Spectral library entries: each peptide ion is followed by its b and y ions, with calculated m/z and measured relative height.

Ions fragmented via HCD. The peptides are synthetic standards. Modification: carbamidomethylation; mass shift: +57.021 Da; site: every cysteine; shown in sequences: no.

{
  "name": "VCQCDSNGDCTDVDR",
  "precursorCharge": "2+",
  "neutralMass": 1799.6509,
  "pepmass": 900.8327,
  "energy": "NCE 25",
  "ms2": {"175.1190": [21.6, "y1"], "260.1064": [72.6, "b2"], "290.1459": [52.9, "y2"], "388.1649": [37.3, "b3"], "389.2143": [29.4, "y3"], "504.2412": [29.4, "y4"], "548.1956": [23.5, "b4"], "605.2889": [21.6, "y5"], "663.2225": [31.4, "b5"], "750.2545": [9.8, "b6"], "765.3196": [45.1, "y6"], "771.2832": [100.0, "y13 2+"], "851.2985": [98.0, "y14 2+"], "864.2975": [17.7, "b7"], "880.3465": [23.5, "y7"], "921.3189": [7.8, "b8"], "937.3680": [80.4, "y8"], "1036.3458": [13.7, "b9"], "1051.4109": [51.0, "y9"], "1138.4430": [70.6, "y10"], "1196.3765": [2.0, "b10"], "1253.4698": [56.9, "y11"], "1412.4512": [7.8, "b12"], "1413.5005": [78.4, "y12"], "1511.5195": [9.8, "b13"], "1541.5591": [39.2, "y13"], "1626.5465": [3.9, "b14"]}
}

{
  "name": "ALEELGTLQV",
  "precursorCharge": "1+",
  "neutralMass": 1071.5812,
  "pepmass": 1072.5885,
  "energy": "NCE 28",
  "ms2": {"185.1284": [19.0, "b2"], "246.1448": [41.3, "y2"], "314.1711": [25.4, "b3"], "359.2289": [14.3, "y3"], "443.2137": [90.5, "b4"], "460.2766": [7.9, "y4"], "517.2980": [15.9, "y5"], "556.2977": [66.7, "b5"], "613.3192": [34.9, "b6"], "630.3821": [31.7, "y6"], "714.3668": [100.0, "b7"], "759.4247": [7.9, "y7"], "827.4509": [54.0, "b8"], "888.4673": [3.2, "y8"], "955.5095": [19.0, "b9"]}
}

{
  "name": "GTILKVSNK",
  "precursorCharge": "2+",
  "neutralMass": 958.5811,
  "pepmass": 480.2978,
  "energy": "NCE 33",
  "ms2": {"147.1128": [26.0, "y1"], "159.0764": [22.0, "b2"], "261.1557": [14.0, "y2"], "272.1605": [20.0, "b3"], "288.1792": [4.0, "y5 2+"], "344.7213": [13.0, "y6 2+"], "348.1878": [42.0, "y3"], "385.2445": [6.0, "b4"], "401.2633": [28.0, "y7 2+"], "447.2562": [59.0, "y4"], "451.7871": [8.0, "y8 2+"], "575.3511": [86.0, "y5"], "612.4079": [11.0, "b6"], "688.4352": [100.0, "y6"], "699.4399": [5.0, "b7"], "801.5193": [28.0, "y7"], "813.4828": [3.0, "b8"]}
}

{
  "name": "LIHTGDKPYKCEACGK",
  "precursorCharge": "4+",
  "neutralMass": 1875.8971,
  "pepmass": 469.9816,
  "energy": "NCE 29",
  "ms2": {"147.1128": [3.0, "y1"], "204.1343": [4.0, "y2"], "227.1754": [5.0, "b2"], "362.6413": [3.0, "y6 2+"], "364.1649": [5.0, "y3"], "364.2343": [7.0, "b3"], "371.5003": [16.0, "y9 3+"], "383.2163": [2.0, "b7 2+"], "414.1986": [3.0, "y10 3+"], "426.6888": [4.0, "y7 2+"], "435.2020": [7.0, "y4"], "465.2820": [2.0, "b4"], "471.5481": [3.0, "y12 3+"], "505.2307": [10.0, "y13 3+"], "508.2204": [8.0, "y8 2+"], "550.9169": [100.0, "y14 3+"], "556.7468": [40.0, "y9 2+"], "564.2446": [5.0, "y5"], "588.6116": [17.0, "y15 3+"], "620.7943": [9.0, "y10 2+"], "637.3304": [6.0, "b6"], "678.3077": [2.0, "y11 2+"], "706.8185": [8.0, "y12 2+"], "724.2753": [10.0, "y6"], "757.3423": [24.0, "y13 2+"], "765.4254": [2.0, "b7"], "852.3702": [5.0, "y7"], "1015.4336": [2.0, "y8"], "1112.4863": [3.0, "y9"]}
}

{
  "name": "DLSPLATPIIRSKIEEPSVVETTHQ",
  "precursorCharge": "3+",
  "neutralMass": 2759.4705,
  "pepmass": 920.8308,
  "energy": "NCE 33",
  "ms2": {"147.0764": [33.3, "y1"], "229.1183": [100.0, "b2"], "284.1353": [90.7, "y2"], "316.1503": [36.0, "b3"], "385.1830": [25.3, "y3"], "413.2031": [16.0, "b4"], "486.2307": [29.3, "y4"], "499.2511": [13.3, "y9 2+"], "526.2871": [8.0, "b5"], "597.3243": [5.3, "b6"], "615.2733": [25.3, "y5"], "698.3719": [5.3, "b7"], "714.3417": [26.7, "y6"], "813.4101": [6.7, "y7"], "817.9774": [4.0, "b15 2+"], "870.4498": [4.0, "y15 2+"], "882.4987": [2.7, "b16 2+"], "900.4421": [8.0, "y8"], "926.9918": [2.7, "y16 2+"], "997.4949": [38.7, "y9"], "1032.0602": [65.3, "y18 2+"], "1082.5841": [32.0, "y19 2+"], "1118.1027": [36.0, "y20 2+"], "1126.5375": [5.3, "y10"], "1174.6447": [13.3, "y21 2+"], "1223.1710": [30.7, "y22 2+"], "1255.5801": [5.3, "y11"], "1266.6870": [8.0, "y23 2+"]}
}

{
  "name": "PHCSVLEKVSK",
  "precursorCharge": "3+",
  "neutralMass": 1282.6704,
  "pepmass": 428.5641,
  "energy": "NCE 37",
  "ms2": {"147.1128": [24.0, "y1"], "231.1577": [1.0, "y4 2+"], "234.1448": [62.0, "y2"], "235.1190": [100.0, "b2"], "241.5945": [5.0, "b4 2+"], "333.2133": [38.0, "y3"], "352.2211": [3.0, "y6 2+"], "395.1496": [20.0, "b3"], "461.3082": [20.0, "y4"], "482.1816": [30.0, "b4"], "569.2897": [3.0, "b10 2+"], "581.2501": [17.0, "b5"], "590.3508": [24.0, "y5"], "593.8161": [1.0, "y10 2+"], "694.3341": [4.0, "b6"], "703.4349": [15.0, "y6"], "802.5033": [4.0, "y7"], "823.3767": [3.0, "b7"], "889.5353": [4.0, "y8"]}
}